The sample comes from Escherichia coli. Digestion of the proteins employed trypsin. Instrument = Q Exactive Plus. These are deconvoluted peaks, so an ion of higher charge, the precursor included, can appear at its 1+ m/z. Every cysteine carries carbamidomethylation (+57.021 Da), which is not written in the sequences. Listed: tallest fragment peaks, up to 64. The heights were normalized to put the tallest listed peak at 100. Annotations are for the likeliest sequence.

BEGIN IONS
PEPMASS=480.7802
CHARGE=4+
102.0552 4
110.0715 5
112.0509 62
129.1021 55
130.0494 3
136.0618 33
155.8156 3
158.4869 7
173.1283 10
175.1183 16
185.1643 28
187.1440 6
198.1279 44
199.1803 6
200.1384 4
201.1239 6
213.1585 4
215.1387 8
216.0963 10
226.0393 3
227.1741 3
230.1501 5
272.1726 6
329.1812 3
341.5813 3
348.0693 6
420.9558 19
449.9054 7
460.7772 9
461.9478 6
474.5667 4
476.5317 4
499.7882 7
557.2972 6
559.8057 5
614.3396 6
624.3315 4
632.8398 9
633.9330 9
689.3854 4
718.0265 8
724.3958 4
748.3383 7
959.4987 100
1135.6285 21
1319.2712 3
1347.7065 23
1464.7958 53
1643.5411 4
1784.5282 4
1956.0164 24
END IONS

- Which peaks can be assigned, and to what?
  {"175.1183": "y1 +R", "272.1726": "y2 +P", "460.7772": "y8++", "1135.6285": "y10 +NT", "632.8398": "y11++ +E", "689.3854": "y12++ +L", "1464.7958": "y13 +S", "230.1501": "b2 +TK", "559.8057": "y10-NH3++", "624.3315": "y11-NH3++", "724.3958": "y13-NH3++", "476.5317": "precursor-NH3++++", "102.0552": "imm E", "110.0715": "imm H"}

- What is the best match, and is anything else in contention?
  * TKLLSLENTHNGKVLPR [0.99]

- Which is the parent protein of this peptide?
  Low specificity L-threonine aldolase (ltaE, P58319), residues 130 to 146.

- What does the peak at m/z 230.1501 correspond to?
  m/z 230.1501: b2, the first 2 residues (TK), charge 1+.

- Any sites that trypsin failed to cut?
  It contains 2, located after K2 and K13.

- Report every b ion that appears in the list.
  b2.